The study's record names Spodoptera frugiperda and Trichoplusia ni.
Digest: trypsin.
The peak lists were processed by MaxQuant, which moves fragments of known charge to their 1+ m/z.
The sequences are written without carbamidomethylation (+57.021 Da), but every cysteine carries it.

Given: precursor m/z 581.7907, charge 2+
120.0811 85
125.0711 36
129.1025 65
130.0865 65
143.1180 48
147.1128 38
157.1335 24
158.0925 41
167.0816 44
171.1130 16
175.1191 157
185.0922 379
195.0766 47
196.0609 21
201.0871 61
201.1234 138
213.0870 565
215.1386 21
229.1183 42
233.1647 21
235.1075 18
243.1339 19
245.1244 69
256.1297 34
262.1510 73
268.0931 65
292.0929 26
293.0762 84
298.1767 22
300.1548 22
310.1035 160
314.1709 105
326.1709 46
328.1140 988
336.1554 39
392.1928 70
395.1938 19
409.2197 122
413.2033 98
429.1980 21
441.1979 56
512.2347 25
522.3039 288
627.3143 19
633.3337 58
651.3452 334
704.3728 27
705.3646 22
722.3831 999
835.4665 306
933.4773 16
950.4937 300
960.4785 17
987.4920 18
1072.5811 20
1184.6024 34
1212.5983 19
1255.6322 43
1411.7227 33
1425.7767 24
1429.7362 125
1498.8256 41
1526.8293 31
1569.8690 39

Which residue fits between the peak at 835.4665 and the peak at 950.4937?
Between the peaks lies a gap of 115.0272, matching aspartate (D), for which the residue mass is 115.0269.

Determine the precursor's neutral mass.
1161.567 Da. Working: subtract the proton mass 1.00728 from the m/z, then multiply by 2.

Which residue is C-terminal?
That is arginine (R).

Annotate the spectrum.
722.3831  y6
328.1140  b3
213.0870  b2
185.0922  a2
651.3452  y5
835.4665  y7
950.4937  y8
522.3039  y4
310.1035  b3-H2O
175.1191  y1
201.1234  int. DI-CO
409.2197  y3
314.1709  int. IAE
413.2033  a4
120.0811  Imm-F
262.1510  y2
392.1928  y3-NH3
245.1244  y2-NH3
201.0871  int. AE
633.3337  y5-H2O
441.1979  b4
195.0766  b2-H2O
326.1709  int. PDI
229.1183  int. DI
158.0925  y1-NH3
704.3728  y6-H2O
512.2347  b5
300.1548  int. DIA
429.1980  int. DIAE
215.1386  int. EL-CO
243.1339  int. EL
235.1075  int. FS

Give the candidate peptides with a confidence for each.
{"DPDIAELFSR": "near certain, 99%"}

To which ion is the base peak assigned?
The signal at m/z 722.3831 is annotated y6: the last 6 residues (AELFSR), charge 1+.

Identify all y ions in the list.
y1, y2, y3, y4, y5, y6, y7 and y8.

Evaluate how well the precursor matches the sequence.
The computed m/z is 581.7906; the error is therefore +0.2 ppm.

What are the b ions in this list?
b2, b3, b4 and b5.